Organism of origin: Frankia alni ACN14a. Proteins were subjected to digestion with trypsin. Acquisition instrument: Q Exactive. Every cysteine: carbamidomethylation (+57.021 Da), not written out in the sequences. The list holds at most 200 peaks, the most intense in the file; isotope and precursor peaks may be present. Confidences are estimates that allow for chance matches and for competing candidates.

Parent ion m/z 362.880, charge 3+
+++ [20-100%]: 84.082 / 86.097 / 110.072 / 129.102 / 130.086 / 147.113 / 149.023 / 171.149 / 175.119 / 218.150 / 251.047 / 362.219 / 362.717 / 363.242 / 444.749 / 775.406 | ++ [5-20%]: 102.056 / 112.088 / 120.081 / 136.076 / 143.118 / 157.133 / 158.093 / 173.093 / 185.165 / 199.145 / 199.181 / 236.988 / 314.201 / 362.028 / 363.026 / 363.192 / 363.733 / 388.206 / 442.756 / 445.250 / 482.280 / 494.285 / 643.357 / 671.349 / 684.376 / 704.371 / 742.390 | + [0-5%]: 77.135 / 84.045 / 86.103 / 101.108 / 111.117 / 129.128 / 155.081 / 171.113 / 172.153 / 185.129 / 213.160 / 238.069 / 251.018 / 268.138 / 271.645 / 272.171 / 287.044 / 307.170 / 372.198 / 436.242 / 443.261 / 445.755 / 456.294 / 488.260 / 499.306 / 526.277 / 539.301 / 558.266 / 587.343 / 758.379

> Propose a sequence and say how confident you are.
VVLASRNEAK
Confidence: 99%
Next best: none found

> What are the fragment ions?
147.11 is y1; 218.15 is y2; 704.37 is y6; 775.41 is y7; 388.21 is y7 2+; 444.75 is y8 2+; 494.29 is y9 2+; 199.15 is b2; 129.10 is y1-H2O; 130.09 is y1-NH3; 758.38 is y7-NH3; 436.24 is y8-NH3 2+; 171.15 is a2; 84.05 is Imm-E-H2O; 84.08 is Imm-K-NH3; 86.10 is Imm-L/I; 101.11 is Imm-K; 102.06 is Imm-E; 112.09 is Imm-R-NH3; 172.15 is a2 isotope; 445.25 is y8 2+ isotope; 445.76 is y8 2+ 2nd isotope

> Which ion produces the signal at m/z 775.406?
At m/z 775.406 the ion is y7, which denotes the last 7 residues (ASRNEAK), charge 1+.

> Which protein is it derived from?
dITP/XTP pyrophosphatase (FRAAL1502, Q0RQL6), residues 3 to 12.

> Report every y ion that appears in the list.
y1, y2, y6, y7, y8 and y9.

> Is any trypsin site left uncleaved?
1 in total, after R6.